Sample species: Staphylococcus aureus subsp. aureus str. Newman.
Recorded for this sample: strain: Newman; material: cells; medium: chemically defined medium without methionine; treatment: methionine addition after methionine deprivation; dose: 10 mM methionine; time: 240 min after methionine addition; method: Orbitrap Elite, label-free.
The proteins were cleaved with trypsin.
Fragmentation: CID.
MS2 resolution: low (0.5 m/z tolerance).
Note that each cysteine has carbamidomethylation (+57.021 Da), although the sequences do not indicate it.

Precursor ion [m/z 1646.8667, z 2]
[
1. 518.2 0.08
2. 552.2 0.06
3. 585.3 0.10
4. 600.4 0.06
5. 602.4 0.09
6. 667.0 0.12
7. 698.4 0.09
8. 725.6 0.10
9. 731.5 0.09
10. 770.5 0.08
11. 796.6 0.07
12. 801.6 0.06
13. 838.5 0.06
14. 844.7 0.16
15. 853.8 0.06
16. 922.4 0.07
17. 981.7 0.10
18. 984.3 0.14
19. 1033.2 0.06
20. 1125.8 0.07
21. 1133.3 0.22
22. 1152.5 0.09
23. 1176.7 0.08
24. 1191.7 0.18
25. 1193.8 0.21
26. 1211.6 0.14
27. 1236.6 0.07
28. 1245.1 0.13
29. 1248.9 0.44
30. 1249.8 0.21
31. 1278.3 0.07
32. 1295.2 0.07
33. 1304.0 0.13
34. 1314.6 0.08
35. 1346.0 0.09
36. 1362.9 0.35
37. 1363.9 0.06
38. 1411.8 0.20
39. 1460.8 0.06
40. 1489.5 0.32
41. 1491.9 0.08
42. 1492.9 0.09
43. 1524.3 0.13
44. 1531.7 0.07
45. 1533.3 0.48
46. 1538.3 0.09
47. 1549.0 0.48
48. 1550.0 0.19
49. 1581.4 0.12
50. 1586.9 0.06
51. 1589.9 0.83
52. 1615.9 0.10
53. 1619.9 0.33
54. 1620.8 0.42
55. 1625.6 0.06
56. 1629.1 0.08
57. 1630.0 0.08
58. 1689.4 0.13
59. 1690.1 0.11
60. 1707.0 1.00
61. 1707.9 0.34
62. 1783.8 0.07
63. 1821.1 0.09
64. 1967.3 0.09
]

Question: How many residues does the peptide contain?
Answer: Its length is 31 residues.

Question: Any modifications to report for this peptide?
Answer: No, none to report.

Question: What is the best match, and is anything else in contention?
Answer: DLSGVSQTQISLPFISAGENGPLHLEVNLTR
Confidence: very strong

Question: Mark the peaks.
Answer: 602.4: y5, 731.5: y6, 844.7: y7, 981.7: y8, 1191.7: y10, 1248.9: y11, 1362.9: y12, 1491.9: y13, 1549.0: y14, 1619.9: y15, 1707.0: y16, 1967.3: y18, 984.3: y18^2, 1304.0: y24^2, 1460.8: y27^2, 1489.5: y28^2, 1533.3: y29^2, 1586.9: b15, 801.6: y15-H2O^2, 1690.1: y16-NH3, 770.5: b8-H2O, 1211.6: b12-H2O, 1249.8: y11 isotope, 1363.9: y12 isotope, 1492.9: y13 isotope, 1550.0: y14 isotope, 1707.9: y16 isotope